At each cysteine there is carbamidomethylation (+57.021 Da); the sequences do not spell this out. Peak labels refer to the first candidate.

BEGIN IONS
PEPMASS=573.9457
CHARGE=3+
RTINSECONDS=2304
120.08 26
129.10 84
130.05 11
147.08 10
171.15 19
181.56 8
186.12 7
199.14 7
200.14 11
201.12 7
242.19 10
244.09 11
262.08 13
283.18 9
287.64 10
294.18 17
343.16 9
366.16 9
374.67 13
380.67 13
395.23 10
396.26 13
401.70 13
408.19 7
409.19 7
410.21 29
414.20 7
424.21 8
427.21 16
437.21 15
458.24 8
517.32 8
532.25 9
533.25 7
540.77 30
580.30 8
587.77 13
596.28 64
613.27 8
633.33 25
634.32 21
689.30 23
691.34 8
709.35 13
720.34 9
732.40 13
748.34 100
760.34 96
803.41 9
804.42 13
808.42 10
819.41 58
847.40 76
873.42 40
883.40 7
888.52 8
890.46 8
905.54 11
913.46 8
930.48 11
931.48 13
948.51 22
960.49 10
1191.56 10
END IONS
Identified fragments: 120.08 Imm-F | 287.64 y4(2+) | 366.16 b6-NH3(2+) | 374.67 b6(2+) | 380.67 y6(2+) | 409.19 int DHR | 424.21 b7(2+) | 437.21 y3 | 689.30 y5 | 720.34 a6 | 748.34 b6 | 760.34 y6 | 819.41 a7 | 847.40 b7 | 873.42 y7 | 960.49 b8
Best match: FDRQSNVIADHRDF [fairly confident, 90%]
Formula: C74H110N24O24
Theoretical neutral mass: 1718.8125 Da
Precursor error: +1.6 ppm
Explained intensity: 42%
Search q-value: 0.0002
From protein: YLP motif-containing protein 1 (YLPM1, P49750)
Position in protein: 1696-1709
Residues whose order the peaks leave open: F1-N6, R12-F14

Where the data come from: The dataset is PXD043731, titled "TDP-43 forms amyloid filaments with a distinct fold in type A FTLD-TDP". The origin of the sample is Homo sapiens. The peptides come from proteins digested with chymotrypsin. Measured on Orbitrap Eclipse (HCD).